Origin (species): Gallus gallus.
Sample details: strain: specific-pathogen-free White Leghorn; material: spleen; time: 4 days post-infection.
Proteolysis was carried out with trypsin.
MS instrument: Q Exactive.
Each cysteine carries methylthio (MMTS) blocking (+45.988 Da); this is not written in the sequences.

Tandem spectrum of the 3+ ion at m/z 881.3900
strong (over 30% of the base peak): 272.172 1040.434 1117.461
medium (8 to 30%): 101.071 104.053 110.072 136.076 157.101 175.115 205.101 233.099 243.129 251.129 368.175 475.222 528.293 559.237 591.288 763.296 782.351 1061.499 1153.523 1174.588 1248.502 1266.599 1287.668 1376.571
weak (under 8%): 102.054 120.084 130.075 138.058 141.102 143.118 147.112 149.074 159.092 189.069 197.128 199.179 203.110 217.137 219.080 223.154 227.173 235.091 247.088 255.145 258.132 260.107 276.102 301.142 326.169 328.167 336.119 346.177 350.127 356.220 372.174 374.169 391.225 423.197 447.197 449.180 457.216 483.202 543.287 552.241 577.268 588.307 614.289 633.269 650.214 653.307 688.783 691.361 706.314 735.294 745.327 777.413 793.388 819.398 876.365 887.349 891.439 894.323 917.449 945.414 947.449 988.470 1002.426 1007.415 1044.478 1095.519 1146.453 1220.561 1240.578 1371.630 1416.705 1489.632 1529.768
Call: MVHN[Deamidated]GIEYGDMQLICEAYHLMK
Confidence: 98%
Chemical formula: C114H176N28O34S5 | Matched intensity: 44% | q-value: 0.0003 | Observed mass: 2641.148 Da
Annotated peaks:
mz,ion
101.071,Imm-Q
102.054,Imm-E
104.053,Imm-M
110.072,Imm-H
136.076,Imm-Y
147.112,y1
233.099,b4-H2O^2
260.107,int MQ
336.119,int YGD
368.175,b3
423.197,int HN[Deamidated]GI
483.202,b4
528.293,y4
559.237,b10^2
577.268,y9^2
653.307,b6
688.783,b12^2
691.361,y5
745.327,b13^2
782.351,b7
876.365,b15^2
891.439,y7
945.414,b8
1002.426,b9
1040.434,y8
1117.461,b10
1153.523,y9
1248.502,b11
1266.599,y10
1376.571,b12
1489.632,b13